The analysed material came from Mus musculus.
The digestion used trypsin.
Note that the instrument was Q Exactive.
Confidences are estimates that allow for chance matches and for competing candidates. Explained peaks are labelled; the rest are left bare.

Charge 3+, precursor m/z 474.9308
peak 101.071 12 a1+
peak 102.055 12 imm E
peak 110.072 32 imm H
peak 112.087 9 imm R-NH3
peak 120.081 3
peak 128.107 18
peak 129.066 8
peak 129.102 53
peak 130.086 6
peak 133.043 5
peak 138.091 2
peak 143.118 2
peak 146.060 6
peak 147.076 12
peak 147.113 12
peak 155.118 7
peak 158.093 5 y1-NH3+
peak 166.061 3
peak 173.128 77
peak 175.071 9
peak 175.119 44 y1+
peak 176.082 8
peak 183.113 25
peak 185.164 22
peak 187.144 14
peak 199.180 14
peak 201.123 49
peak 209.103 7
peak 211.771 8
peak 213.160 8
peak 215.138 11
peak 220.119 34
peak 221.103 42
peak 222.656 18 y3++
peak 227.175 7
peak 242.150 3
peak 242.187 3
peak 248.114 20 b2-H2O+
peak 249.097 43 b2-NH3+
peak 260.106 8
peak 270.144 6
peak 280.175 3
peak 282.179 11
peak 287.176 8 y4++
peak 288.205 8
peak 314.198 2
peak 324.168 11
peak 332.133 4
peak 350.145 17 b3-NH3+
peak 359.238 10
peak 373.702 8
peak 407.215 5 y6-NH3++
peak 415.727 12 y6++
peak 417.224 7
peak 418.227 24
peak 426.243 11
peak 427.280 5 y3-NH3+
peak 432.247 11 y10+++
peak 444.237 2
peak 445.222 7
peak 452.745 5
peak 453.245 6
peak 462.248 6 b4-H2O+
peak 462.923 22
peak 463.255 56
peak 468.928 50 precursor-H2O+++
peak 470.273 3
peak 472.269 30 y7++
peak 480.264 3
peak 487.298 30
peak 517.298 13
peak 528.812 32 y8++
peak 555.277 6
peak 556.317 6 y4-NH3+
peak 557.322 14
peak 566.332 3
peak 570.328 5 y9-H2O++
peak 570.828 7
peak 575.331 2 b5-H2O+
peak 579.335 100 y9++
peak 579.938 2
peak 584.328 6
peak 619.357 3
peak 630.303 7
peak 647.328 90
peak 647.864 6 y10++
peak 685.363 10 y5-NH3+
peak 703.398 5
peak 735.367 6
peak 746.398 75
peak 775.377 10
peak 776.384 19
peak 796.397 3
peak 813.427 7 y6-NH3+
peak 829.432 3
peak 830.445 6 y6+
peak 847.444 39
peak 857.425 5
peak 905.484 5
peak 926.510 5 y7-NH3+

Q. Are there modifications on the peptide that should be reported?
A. None to report.

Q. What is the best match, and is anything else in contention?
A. QHTLLQEELRR [99%]